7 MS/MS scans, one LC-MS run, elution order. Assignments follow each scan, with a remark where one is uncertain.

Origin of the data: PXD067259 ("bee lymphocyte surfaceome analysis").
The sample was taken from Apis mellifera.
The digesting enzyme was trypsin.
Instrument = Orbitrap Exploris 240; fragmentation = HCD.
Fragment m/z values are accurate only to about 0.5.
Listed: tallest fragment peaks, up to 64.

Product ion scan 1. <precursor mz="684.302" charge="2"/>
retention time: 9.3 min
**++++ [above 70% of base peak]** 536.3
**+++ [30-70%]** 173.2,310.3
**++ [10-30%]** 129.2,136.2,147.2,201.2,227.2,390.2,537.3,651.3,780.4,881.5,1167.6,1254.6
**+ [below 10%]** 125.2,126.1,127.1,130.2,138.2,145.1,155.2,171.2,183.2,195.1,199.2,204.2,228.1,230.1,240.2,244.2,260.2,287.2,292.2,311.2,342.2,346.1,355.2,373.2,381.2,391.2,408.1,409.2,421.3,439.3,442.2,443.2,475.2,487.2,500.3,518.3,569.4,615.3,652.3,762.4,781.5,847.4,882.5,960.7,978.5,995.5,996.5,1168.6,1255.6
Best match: LSGDNTEDPEYK
Certainty: 99%
Chemical formula: C57H86N14O25
Matched intensity: 73%
Protein: Sulfhydryl oxidase (LOC725287, A0A7M7FYF7)
Explained peaks:
| m/z | ion |
|---|---|
| 536.3 | y4 |
| 310.3 | y2 |
| 173.2 | a2 |
| 537.3 | y4 13C |
| 201.2 | b2 |
| 147.2 | y1 |
| 129.2 | y1-H2O |
| 651.3 | y5 |
| 1167.6 | y10 |
| 881.5 | y7 |
| 780.4 | y6 |
| 1254.6 | y11 |
| 136.2 | imm. Y |
| 1255.6 | y11 13C |
| 1168.6 | y10 13C |
| 292.2 | y2-H2O |
| 183.2 | b2-H2O |
| 373.2 | b4 |
| 439.3 | y3 |
| 995.5 | y8 |
| 240.2 | b3-H2O |
| 882.5 | y7 13C |
| 996.5 | y8 13C |
| 781.5 | y6 13C |
| 652.3 | y5 13C |
| 518.3 | y4-H2O |
| 230.1 | a3 |
| 421.3 | y3-H2O |
| 355.2 | b4-H2O |
| 762.4 | y6-H2O |
| 487.2 | b5 |
| 978.5 | y8-NH3 |

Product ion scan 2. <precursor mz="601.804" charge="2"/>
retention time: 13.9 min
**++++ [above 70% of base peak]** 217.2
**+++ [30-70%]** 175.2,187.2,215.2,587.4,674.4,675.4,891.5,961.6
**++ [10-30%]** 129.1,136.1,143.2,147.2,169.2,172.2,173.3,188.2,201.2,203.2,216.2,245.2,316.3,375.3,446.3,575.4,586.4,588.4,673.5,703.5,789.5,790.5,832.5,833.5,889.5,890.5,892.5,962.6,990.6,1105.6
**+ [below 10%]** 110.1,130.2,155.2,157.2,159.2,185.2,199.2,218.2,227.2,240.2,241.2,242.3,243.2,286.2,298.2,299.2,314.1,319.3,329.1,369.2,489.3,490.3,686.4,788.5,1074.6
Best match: VDVTDSPGLSGR
Certainty: 90%
Chemical formula: C49H83N15O20
Matched intensity: 20%
Protein: Thioredoxin-related transmembrane protein 1 (LOC414042, A0A7M7KZW4)
Explained peaks:
| m/z | ion |
|---|---|
| 215.2 | b2 |
| 187.2 | a2 |
| 175.2 | y1 |
| 586.4 | y6 |
| 673.5 | y7 |
| 889.5 | y9 |
| 788.5 | y8 |
| 319.3 | y3 |
| 489.3 | y5 |
| 314.1 | b3 |
| 286.2 | a3 |
| 686.4 | a7 |
| 157.2 | y1-H2O |

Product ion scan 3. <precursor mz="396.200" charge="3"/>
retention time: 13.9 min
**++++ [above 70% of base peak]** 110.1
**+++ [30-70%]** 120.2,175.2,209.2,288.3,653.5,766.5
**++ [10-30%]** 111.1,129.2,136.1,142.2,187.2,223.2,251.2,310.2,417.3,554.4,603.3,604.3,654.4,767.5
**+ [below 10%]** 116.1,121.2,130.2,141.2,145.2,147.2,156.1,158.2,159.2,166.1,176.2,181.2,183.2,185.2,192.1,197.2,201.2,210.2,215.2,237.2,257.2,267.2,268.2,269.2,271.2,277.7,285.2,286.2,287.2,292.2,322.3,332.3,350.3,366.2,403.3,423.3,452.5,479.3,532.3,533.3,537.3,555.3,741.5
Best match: LGEFHAEVER
Certainty: 95%
Chemical formula: C52H79N15O17
Matched intensity: 26%
Protein: Laminin subunit gamma-1 (LOC409474, A0A7M7MQZ9)
Explained peaks:
| m/z | ion |
|---|---|
| 110.1 | imm. H |
| 120.2 | imm. F |
| 175.2 | y1 |
| 603.3 | y5 |
| 532.3 | y4 |
| 403.3 | y3 |
| 537.3 | y9^2 |

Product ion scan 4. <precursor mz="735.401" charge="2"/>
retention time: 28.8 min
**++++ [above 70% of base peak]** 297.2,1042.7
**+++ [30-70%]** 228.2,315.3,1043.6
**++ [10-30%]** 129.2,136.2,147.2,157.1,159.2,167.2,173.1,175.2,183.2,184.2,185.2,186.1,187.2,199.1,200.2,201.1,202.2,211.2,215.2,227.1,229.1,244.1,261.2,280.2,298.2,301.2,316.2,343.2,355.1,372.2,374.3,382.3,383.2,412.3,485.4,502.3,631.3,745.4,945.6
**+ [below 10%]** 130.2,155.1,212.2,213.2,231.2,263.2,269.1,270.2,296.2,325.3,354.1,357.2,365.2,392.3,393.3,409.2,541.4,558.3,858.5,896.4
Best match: LNSLPSLNEQNLK
Certainty: 95%
Chemical formula: C63H108N18O22
Matched intensity: 44%
Protein: Uncharacterized protein LOC551566 (LOC551566, A0A7M7L9E6)
Explained peaks:
| m/z | ion |
|---|---|
| 297.2 | b3-H2O |
| 1042.7 | y9 |
| 315.3 | b3 |
| 228.2 | b2 |
| 1043.6 | y9 13C |
| 129.2 | y1-H2O |
| 147.2 | y1 |
| 211.2 | b2-NH3 |
| 485.4 | y4-NH3 |
| 502.3 | y4 |
| 945.6 | y8 |
| 631.3 | y5 |
| 745.4 | y6 |
| 374.3 | y3 |
| 858.5 | y7 |

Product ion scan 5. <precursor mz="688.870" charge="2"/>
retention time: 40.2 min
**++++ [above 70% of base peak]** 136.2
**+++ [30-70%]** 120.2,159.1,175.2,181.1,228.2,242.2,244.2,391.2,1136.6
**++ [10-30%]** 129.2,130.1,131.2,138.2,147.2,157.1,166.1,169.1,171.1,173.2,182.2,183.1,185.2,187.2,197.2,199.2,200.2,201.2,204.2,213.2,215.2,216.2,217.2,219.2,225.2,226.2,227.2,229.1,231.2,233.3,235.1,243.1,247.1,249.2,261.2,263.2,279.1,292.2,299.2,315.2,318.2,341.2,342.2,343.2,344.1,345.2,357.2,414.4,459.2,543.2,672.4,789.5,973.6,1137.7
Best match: IQYAILNEAWR
Certainty: 60%
Explained peaks:
| m/z | ion |
|---|---|
| 136.2 | imm. Y |
| 159.1 | imm. W |
| 242.2 | b2 |
| 175.2 | y1 |
| 543.2 | y4-H2O |
| 157.1 | y1-H2O |
| 225.2 | b2-NH3 |
| 343.2 | y2-H2O |
| 459.2 | b4-NH3 |

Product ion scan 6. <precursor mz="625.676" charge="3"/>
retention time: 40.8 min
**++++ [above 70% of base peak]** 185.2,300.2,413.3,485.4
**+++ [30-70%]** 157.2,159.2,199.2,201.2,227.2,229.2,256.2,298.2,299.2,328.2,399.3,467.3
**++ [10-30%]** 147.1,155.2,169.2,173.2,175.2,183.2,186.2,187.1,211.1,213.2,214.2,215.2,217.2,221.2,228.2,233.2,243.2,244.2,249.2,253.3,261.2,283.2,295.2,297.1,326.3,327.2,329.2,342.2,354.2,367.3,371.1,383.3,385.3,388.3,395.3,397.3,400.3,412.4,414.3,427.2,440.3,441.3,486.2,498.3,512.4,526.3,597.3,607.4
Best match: LAAAILGGVDQIHMPPGSK
Certainty: 90%
Chemical formula: C83H139N23O24S
Matched intensity: 23%
Protein: rRNA 2'-O-methyltransferase fibrillarin (551992, A0A7M7TFY8)
Explained peaks:
| m/z | ion |
|---|---|
| 185.2 | b2 |
| 485.4 | y5 |
| 157.2 | a2 |
| 256.2 | b3 |
| 147.1 | y1 |
| 327.2 | b4 |
| 441.3 | b10^2 |
| 388.3 | y4 |
| 440.3 | b5 |
| 486.2 | y5 13C |
| 217.2 | y2-NH3 |

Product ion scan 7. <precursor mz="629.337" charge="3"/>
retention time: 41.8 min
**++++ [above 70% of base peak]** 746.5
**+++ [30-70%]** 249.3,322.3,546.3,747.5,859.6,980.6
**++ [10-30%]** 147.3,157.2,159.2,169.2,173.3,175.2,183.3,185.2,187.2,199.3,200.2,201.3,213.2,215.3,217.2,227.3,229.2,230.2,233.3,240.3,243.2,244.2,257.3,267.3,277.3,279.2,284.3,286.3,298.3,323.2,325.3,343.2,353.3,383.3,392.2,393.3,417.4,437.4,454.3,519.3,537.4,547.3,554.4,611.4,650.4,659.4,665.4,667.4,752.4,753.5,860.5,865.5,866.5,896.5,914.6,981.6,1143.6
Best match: QQITTIDNIISIENQR
Certainty: 99%
Chemical formula: C79H136N24O29
Matched intensity: 38%
Protein: Myb-like protein X (LOC551646, A0A7M7MW77)
Explained peaks:
| m/z | ion |
|---|---|
| 746.5 | y6 |
| 859.6 | y7 |
| 747.5 | y6 13C |
| 546.3 | y4 |
| 175.2 | y1 |
| 860.5 | y7 13C |
| 659.4 | y5 |
| 417.4 | y3 |
| 229.2 | a2 |
| 353.3 | b3-NH3 |
| 554.4 | b5-H2O |
| 257.3 | b2 |
| 896.5 | b8-H2O |
| 547.3 | y4 13C |
| 667.4 | b6-H2O |
| 914.6 | b8 |
| 157.2 | y1-H2O |
| 454.3 | b4-NH3 |
| 286.3 | y2-NH3 |